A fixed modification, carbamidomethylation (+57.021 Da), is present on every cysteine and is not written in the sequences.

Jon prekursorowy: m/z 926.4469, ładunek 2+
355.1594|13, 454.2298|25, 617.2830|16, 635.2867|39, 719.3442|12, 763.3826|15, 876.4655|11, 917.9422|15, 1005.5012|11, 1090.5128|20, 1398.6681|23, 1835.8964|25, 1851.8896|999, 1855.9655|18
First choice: PAGEVYTEEIKNSQMR (0.90)
Modifications: none
Theoretical neutral mass: 1850.8833 Da
Precursor mass error: -2.2 ppm
Matched intensity: 14%
Backbone bonds with an ion: 7 of 15
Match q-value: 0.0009
Neutral mass: 1850.879 Da
Residues whose order the peaks leave open: P1-E4, T7-E8, N12-R16
Peak assignments: 355.1594 [b4] | 454.2298 [b5] | 617.2830 [b6] | 635.2867 [y5] | 763.3826 [y6] | 876.4655 [y7] | 917.9422 [p-NH3++] | 1005.5012 [y8] | 1398.6681 [y11]

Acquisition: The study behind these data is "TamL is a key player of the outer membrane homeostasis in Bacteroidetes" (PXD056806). Sample origin: Flavobacterium johnsoniae. Recorded for this sample: medium: CYE medium. The digest was prepared with trypsin. Source instrument: timsTOF Pro.